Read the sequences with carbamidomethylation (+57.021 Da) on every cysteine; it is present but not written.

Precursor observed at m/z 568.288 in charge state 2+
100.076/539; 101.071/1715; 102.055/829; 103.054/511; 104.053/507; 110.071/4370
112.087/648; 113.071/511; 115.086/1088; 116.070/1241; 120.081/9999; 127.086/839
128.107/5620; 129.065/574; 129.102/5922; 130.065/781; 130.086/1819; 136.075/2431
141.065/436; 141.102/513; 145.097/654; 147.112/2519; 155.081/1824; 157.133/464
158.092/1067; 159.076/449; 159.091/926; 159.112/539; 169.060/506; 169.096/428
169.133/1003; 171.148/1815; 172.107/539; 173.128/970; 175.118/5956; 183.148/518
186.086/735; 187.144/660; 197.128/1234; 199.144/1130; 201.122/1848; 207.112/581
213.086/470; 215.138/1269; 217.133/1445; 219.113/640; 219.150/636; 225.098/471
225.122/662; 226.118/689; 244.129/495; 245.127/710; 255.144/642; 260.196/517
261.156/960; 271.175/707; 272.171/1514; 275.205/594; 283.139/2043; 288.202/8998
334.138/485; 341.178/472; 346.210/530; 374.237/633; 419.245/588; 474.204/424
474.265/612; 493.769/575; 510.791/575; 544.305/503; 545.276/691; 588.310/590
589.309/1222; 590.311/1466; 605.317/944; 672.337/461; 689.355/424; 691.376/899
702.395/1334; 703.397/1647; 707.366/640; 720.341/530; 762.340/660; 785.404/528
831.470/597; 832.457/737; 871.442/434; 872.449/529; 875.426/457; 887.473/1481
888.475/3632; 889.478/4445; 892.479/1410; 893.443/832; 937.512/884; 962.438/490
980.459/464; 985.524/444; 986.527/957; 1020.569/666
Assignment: [Acetyl]-LSGEAFDINK
Confidence: tentative
Precursor neutral mass: 1134.561 Da
Explained peaks:
102.055 → imm(E)
120.081 → imm(F)
128.107 → a1
129.102 → y1-H2O
130.086 → y1-NH3
147.112 → y1
215.138 → a2
225.122 → b2-H2O
244.129 → y2-NH3
261.156 → y2
334.138 → int(AFD)
374.237 → y3
689.355 → y6-H2O
707.366 → y6
762.340 → b7
875.426 → b8
893.443 → y8
980.459 → y9

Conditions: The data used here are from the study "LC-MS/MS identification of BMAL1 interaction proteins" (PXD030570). Source species: Homo sapiens. The study examines how the circadian clock protein BMAL1 protects primate mesenchymal progenitor cells from aging by stabilizing heterochromatin and silencing LINE1. This dataset identifies BMAL1-interacting proteins by pull-down with BMAL1 as bait compared with a luciferase (Luc) control, followed by LC-MS/MS. Digestion protease: trypsin. Note that the data were acquired on Q Exactive with HCD fragmentation.